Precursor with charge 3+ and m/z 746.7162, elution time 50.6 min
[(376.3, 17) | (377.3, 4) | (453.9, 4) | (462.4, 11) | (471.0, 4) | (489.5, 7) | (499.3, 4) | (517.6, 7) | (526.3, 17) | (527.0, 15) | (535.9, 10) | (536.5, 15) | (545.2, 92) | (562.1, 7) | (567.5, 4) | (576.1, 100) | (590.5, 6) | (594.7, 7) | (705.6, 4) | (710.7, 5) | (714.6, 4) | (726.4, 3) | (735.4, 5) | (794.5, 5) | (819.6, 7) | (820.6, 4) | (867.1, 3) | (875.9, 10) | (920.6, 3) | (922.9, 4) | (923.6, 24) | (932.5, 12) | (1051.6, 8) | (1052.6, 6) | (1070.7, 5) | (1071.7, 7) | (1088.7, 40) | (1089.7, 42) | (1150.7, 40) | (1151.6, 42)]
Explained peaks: 376.3 is y1 +K(+229.16), 489.5 is y2 +I, 590.5 is y3 +T, 705.6 is y4 +D, 819.6 is y5 +N, 920.6 is y6 +T, 1088.7 is y8 +PA, 545.2 is y8^2+, 594.7 is y9^2+ +V, 794.5 is b5, 923.6 is b6 +E, 462.4 is b6^2+, 1051.6 is b7 +Q, 526.3 is b7^2+, 1150.7 is b8 +V, 576.1 is b8^2+, 875.9 is b14^2+, 1070.7 is y8-H2O, 1071.7 is y8-NH3, 535.9 is y8-H2O^2+, 377.3 is y1 isotope, 820.6 is y5 isotope, 1052.6 is b7 isotope
Candidates, best first:
* (+229.16)-SDTNM(+15.99)EQVPATNDTIK(+229.16) (99%)
Modifications: a TMT 6/10/11-plex tag on the N-terminus, oxidation on M5 and a TMT 6/10/11-plex tag on K16 | Precursor mass error: +0.7 ppm | Matched intensity: 71% | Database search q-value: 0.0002 | Species: Homo sapiens | Order taken from the database: S1-M5, P9-A10

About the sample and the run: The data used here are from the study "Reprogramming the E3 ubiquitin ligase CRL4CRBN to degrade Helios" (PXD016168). Taxon: Homo sapiens. Recorded for this sample: run type: fraction series; strain: Jurkat; material: cells; health: T-cell acute lymphoblastic leukemia cell line; time: 4 hours; tmt channels: vehicle (DMSO) x3, ALV1 1 µM, ALV2 1 µM; fraction: 20. Proteins were proteolysed with trypsin. The spectra come from Orbitrap Fusion Lumos, and fragmentation was by CID. Expect fragment mass errors of up to 0.5 m/z.